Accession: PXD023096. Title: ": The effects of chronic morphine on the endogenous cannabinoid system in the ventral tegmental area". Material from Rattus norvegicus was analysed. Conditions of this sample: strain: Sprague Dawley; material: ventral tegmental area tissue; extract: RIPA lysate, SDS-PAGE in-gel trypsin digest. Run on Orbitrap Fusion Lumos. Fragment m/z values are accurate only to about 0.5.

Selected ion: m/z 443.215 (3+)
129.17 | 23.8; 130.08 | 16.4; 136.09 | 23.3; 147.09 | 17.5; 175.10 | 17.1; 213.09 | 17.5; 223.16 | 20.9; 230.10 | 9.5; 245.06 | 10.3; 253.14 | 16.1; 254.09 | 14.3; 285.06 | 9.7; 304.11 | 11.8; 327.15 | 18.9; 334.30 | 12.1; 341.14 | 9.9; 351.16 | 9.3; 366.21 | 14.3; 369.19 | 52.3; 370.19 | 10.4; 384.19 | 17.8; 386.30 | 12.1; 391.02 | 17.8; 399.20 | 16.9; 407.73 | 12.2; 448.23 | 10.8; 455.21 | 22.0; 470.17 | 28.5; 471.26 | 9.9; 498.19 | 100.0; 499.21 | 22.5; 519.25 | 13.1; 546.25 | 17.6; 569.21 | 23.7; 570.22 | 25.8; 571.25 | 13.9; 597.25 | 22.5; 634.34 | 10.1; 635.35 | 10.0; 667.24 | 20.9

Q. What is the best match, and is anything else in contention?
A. RPDEVPDAGPM(ox)K
Estimated probability: 0.99

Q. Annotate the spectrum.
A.
ion	m/z
y1+	147.09
y3+	391.02
y4+	448.23
y5+	519.25
y6+	634.34
y7++	366.21
b3+	369.19
b4+	498.19
b5+	597.25
b3-H2O+	351.16
a3+	341.14
a4+	470.17
b3+ isotope	370.19
b4+ isotope	499.21